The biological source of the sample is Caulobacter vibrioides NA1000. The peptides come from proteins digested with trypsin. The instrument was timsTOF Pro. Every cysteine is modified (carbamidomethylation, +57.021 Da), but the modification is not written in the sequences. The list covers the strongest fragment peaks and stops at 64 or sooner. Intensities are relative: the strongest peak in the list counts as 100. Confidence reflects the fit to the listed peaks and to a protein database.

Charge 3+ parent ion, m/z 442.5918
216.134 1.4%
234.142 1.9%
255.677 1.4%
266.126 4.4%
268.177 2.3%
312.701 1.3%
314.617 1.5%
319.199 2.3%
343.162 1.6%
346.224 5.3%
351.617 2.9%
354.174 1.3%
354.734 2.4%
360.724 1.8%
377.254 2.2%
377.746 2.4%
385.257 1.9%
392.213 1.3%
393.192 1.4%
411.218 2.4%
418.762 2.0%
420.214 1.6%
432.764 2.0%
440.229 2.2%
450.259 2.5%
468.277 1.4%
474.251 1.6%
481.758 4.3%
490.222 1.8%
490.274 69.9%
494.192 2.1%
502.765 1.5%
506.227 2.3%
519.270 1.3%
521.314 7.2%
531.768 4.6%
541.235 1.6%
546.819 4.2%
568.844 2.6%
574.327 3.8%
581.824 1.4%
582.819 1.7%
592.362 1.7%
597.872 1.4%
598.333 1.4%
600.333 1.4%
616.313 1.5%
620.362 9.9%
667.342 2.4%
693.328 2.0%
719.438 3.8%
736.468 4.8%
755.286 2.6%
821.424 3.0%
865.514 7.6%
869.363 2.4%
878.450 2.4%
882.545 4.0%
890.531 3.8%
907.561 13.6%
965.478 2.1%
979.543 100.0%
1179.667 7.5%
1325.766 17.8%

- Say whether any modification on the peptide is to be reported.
  Modifications to report: none.

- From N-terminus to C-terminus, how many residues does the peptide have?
  12 amino acid residues.

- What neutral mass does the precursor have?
  1324.754 Da, which is the difference m/z − 1.00728 multiplied by 3.

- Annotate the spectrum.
  y2-H2O at 216.134 | y2 at 234.142 | b6++ at 319.199 | VQD internal at 343.162 | b8++ at 432.764 | b4-NH3 at 450.259 | b9-NH3++ at 481.758 | b9++ at 490.274 | b10++ at 546.819 | b11-NH3++ at 581.824 | b6-NH3 at 620.362 | b7-NH3 at 719.438 | b7 at 736.468 | b9 at 979.543 | b11 at 1179.667 | precursor at 1325.766

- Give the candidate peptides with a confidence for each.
  RRPGIGVQDLSK
Reliability: 99%

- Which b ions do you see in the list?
  b6, b7, b8, b9, b10 and b11.

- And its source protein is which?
  MarR-family transcriptional regulator (CCNA_03025, A0A0H3CC21), residues 63 to 74.